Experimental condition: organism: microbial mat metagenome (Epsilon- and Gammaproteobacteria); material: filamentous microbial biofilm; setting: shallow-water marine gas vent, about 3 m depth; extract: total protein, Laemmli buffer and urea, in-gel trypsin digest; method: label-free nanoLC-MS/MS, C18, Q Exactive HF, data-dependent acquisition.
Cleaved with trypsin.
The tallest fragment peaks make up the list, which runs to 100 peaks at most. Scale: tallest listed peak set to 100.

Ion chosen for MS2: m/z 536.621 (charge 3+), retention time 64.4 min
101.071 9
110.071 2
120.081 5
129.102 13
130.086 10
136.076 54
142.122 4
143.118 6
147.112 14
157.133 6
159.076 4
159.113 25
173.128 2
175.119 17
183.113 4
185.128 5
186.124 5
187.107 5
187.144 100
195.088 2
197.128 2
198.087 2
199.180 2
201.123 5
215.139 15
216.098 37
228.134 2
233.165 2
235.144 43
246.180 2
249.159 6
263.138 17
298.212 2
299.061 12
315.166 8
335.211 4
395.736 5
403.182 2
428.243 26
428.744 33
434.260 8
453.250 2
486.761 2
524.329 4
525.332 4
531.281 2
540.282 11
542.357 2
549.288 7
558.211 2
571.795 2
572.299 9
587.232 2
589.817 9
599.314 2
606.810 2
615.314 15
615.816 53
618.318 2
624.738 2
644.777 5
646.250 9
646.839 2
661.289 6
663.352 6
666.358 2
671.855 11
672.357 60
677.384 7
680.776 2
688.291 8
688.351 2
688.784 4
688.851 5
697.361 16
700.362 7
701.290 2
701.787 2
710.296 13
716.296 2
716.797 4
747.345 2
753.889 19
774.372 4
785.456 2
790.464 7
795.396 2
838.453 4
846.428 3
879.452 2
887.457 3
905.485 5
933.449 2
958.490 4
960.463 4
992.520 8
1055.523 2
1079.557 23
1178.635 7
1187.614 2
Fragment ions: none
Putative peptide: none found
Observed mass: 1606.841 Da